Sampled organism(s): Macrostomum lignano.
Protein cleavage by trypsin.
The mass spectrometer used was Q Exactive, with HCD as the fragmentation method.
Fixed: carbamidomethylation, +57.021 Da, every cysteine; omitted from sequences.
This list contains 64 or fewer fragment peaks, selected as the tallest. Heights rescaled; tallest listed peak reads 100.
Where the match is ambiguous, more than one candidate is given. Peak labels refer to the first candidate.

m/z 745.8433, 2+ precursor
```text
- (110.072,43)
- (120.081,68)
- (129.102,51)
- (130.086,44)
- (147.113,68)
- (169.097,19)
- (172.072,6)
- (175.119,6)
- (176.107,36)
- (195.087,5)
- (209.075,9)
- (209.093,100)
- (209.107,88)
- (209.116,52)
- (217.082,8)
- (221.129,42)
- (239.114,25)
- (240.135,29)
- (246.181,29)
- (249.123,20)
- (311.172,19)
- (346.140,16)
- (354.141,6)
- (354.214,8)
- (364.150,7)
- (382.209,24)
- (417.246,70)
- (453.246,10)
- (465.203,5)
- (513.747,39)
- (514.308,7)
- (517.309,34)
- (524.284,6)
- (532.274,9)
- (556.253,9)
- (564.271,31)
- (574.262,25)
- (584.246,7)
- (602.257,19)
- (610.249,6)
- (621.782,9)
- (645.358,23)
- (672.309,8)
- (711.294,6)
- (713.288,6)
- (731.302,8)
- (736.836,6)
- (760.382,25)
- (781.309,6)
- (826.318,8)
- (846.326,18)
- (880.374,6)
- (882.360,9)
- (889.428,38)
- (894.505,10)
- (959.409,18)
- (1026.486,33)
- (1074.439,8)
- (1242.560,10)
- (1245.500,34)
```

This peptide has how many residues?
Number of residues: 13.

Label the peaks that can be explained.
ion	m/z
y1 +K	147.113
y2 +V	246.181
y4 +GN	417.246
y5 +D	532.274
y6 +L	645.358
y7 +D	760.382
y8 +E	889.428
y9 +H	1026.486
y9(2+)	513.747
y10(2+) +T	564.271
y11 +D	1242.560
y11(2+)	621.782
y12(2+) +T	672.309
b2 +FT	249.123
b3 +D	364.150
b4 +T	465.203
b5 +H	602.257
b6 +E	731.302
b7 +D	846.326
b8 +L	959.409
b9 +D	1074.439
b11 +GN	1245.500
y1-H2O	129.102
y1-NH3	130.086
b3-H2O	346.140
b5-H2O	584.246
b6-H2O	713.288
a2	221.129
a5	574.262
parent-H2O(2+)	736.836
internal GN	172.072
internal TD	217.082
internal TH	239.114
internal DTH	354.141
imm. H	110.072
imm. F	120.081

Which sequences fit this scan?
FTDTHEDLDGNVK [99%]